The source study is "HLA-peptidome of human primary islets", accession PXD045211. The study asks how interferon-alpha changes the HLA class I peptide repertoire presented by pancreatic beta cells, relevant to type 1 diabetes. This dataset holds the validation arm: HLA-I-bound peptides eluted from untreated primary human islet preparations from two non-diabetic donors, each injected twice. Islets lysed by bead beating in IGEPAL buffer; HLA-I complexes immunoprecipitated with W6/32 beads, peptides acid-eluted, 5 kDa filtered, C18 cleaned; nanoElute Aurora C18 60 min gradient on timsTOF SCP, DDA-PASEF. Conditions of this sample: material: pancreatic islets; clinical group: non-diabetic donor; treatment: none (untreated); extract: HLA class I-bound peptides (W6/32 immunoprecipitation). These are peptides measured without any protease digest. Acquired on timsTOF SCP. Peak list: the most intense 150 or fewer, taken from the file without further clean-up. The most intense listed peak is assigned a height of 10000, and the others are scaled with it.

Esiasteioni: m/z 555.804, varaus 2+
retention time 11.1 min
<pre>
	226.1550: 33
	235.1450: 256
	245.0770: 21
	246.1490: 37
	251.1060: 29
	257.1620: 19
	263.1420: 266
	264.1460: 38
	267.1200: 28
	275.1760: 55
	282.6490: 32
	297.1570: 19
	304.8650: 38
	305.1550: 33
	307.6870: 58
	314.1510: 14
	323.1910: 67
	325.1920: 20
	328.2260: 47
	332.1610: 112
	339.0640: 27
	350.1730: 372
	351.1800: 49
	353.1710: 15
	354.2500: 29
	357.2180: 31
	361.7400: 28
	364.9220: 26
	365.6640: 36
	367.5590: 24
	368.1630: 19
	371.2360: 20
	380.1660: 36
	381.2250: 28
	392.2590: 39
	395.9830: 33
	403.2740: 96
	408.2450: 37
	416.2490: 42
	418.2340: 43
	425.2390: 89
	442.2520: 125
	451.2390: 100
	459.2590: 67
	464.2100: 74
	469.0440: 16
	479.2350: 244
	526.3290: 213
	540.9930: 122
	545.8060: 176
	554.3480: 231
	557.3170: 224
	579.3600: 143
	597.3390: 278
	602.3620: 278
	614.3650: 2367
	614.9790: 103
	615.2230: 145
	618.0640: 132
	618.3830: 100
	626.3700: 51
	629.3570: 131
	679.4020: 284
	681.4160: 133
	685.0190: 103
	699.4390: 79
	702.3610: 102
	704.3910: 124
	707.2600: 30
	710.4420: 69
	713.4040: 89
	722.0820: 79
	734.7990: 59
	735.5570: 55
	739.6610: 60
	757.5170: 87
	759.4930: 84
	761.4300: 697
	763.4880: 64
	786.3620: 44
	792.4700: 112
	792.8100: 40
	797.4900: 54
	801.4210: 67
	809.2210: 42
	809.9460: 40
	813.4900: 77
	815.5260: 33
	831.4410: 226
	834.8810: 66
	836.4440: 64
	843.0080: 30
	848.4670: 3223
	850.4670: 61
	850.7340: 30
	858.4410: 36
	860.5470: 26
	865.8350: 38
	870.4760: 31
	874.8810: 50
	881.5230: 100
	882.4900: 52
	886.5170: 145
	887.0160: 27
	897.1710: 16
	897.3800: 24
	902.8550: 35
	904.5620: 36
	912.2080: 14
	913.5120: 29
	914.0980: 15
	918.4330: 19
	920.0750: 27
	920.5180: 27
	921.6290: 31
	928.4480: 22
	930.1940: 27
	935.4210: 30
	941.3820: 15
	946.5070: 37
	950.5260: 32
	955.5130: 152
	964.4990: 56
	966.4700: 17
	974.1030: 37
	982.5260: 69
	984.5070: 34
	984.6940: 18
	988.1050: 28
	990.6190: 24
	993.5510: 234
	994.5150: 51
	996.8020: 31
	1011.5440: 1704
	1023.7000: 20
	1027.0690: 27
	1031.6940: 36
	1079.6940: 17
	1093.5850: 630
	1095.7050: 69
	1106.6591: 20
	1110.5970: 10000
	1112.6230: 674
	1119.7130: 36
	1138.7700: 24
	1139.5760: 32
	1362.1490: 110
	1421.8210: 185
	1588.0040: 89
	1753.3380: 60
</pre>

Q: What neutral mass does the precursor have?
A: The neutral mass is 1109.593 Da, from (m/z − 1.00728) × 2.

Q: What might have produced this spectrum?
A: VYSFPNKQK 99%

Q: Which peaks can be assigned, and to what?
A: parent = 1110.60, y7 = 848.47, y5 = 614.37, y8 = 1011.54, y6 = 761.43, b3 = 350.17, y5-NH3 = 597.34, b2 = 263.14, a2 = 235.15, b4-H2O = 479.24, y7-NH3 = 831.44, b3-H2O = 332.16, y3 = 403.27, b7 = 836.44, y5^2 = 307.69, b8 = 964.50, y2 = 275.18, y8-NH3 = 994.52, b3 M+1 = 351.18, b2 M+1 = 264.15, int(YS) = 251.11, y6^2 = 381.23, y2-H2O = 257.16

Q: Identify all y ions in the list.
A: y2, y3, y5, y6, y7 and y8.

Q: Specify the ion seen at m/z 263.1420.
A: The annotation at m/z 263.1420 is b2, which stands for the first 2 residues (VY), charge 1+.

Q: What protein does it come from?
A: Paxillin (PXN, P49023), residues 117 to 125.

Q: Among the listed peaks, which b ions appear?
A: b2, b3, b7 and b8.